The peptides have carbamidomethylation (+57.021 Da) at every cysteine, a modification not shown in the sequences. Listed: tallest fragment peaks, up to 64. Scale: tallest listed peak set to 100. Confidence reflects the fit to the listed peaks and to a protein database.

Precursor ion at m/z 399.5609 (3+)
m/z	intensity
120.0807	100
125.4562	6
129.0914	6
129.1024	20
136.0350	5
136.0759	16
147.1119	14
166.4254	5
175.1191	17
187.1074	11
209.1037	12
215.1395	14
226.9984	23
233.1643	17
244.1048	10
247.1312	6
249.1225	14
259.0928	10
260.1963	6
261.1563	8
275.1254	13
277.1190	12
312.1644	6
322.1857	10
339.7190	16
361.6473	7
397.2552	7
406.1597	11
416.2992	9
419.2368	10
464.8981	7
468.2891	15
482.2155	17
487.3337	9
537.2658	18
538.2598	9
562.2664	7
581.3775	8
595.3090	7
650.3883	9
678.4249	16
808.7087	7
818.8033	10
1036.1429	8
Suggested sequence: FEEIPIAHIK
Match probability: 99%
Other candidates: none
Monoisotopic mass: 1195.6601 Da
Intensity explained: 46%
Bond coverage: 8 of 9
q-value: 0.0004
Protein: Small ribosomal subunit protein uS11m (MRPS11, P82912)
Residues: 80-89
Taxon: Homo sapiens
Annotation: imm. F = 120.0807, y1-H2O = 129.1024, y1 = 147.1119, a2 = 249.1225, y2 = 260.1963, b2 = 277.1190, int. IAH = 322.1857, y6^2 = 339.7190, y3 = 397.2552, b3 = 406.1597, int. PIAH = 419.2368, y4 = 468.2891, y5 = 581.3775, y6 = 678.4249

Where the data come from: The origin of the sample is Homo sapiens. Recorded for this sample: treatment: bait: KAT6A-P300 fusion. The proteins had been digested by trypsin. Note that the data were acquired on Orbitrap Exploris 480 with HCD fragmentation.